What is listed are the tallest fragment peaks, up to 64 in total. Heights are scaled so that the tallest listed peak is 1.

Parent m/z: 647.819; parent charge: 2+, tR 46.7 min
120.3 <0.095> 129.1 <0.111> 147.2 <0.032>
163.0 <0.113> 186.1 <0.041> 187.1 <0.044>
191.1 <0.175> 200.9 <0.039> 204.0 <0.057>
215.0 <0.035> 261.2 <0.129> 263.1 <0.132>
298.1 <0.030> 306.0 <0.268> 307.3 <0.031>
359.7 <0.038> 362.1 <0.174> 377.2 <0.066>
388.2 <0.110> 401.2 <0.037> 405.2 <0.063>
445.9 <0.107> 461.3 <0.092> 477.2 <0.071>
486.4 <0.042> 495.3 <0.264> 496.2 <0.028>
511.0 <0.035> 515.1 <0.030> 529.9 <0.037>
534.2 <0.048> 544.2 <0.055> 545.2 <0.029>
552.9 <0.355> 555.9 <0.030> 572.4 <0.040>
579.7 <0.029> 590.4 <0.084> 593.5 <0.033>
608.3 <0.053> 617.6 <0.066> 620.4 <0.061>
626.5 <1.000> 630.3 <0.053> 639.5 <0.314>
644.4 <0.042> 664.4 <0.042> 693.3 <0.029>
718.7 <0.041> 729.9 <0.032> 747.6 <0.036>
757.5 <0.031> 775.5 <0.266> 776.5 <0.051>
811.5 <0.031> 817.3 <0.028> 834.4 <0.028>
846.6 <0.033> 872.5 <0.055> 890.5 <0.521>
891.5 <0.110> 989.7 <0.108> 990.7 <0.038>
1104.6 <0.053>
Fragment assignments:
147.2 → y1 +K
204.0 → y2 +G
261.2 → y3 +G
362.1 → y4 +T
461.3 → y5 +V
590.4 → y6 +E
775.5 → y8 +GK
890.5 → y9 +D
445.9 → y9++
989.7 → y10 +V
495.3 → y10++
1104.6 → y11 +D
552.9 → y11++
191.1 → b1 +(+43.01)-F
306.0 → b2 +D
405.2 → b3 +V
834.4 → b7
129.1 → y1-H2O
186.1 → y2-H2O
187.1 → y2-NH3
572.4 → y6-H2O
757.5 → y8-H2O
872.5 → y9-H2O
817.3 → b7-NH3
163.0 → a1
377.2 → a3
388.2 → y8++ or b3-NH3
120.3 → imm F
776.5 → y8 M+1
891.5 → y9 M+1
990.7 → y10 M+1
Shortlist:
- (+43.01)-FDVDGKEVTGGK - 0.90
Mods: carbamylation on the N-terminus; Theoretical neutral mass: 1293.6201 Da; Source protein: Invasion-associated locus B family protein (BK022_24090, A0A1S1P127); Protein positions: 147-158; Residues the ladder does not order: G5-K6

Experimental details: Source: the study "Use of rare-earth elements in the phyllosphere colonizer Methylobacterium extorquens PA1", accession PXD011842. The sample is from Methylorubrum extorquens PA1. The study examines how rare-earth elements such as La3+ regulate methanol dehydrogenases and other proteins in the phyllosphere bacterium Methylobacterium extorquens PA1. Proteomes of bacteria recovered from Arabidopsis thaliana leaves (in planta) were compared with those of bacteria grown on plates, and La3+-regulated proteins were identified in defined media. Sample conditions: strain: PA1; material: bacterial cells; setting: in planta (Arabidopsis thaliana phyllosphere). Proteolysis: trypsin. Instrument: Orbitrap Fusion, HCD. Expect fragment mass errors of up to 0.5 m/z.